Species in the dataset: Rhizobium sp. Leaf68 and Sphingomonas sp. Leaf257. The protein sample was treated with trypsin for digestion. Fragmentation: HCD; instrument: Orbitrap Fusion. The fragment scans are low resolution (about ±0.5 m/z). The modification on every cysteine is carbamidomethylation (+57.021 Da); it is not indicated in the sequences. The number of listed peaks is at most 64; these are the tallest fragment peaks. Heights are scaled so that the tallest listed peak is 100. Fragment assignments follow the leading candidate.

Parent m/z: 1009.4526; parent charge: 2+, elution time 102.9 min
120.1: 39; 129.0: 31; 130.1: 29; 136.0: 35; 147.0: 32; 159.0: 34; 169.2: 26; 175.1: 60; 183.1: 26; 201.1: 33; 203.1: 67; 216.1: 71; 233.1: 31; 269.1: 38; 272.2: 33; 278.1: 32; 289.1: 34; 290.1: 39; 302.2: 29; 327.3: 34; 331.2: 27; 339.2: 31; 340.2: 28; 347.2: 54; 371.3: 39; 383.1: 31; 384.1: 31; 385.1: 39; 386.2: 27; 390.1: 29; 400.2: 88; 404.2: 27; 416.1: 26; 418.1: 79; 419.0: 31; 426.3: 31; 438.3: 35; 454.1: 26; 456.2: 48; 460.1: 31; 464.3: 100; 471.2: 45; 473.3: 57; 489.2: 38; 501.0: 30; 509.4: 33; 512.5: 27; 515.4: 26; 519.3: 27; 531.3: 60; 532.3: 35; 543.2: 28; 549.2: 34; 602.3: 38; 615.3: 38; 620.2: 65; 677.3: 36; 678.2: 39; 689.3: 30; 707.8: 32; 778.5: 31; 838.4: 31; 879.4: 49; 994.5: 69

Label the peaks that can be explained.
120.1 [imm. F], 147.0 [y1], 159.0 [imm. W], 175.1 [a2], 203.1 [b2], 278.1 [y2], 290.1 [b3], 390.1 [a4], 418.1 [b4], 419.0 [b4 M+1], 464.3 [y3], 549.2 [b5], 602.3 [b6-H2O or y5-H2O], 620.2 [b6 or y5], 677.3 [y6], 778.5 [y7], 838.4 [b8], 879.4 [y8], 994.5 [y9]

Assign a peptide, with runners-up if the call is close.
MASQMAAFWDTTGGVWMK [secure]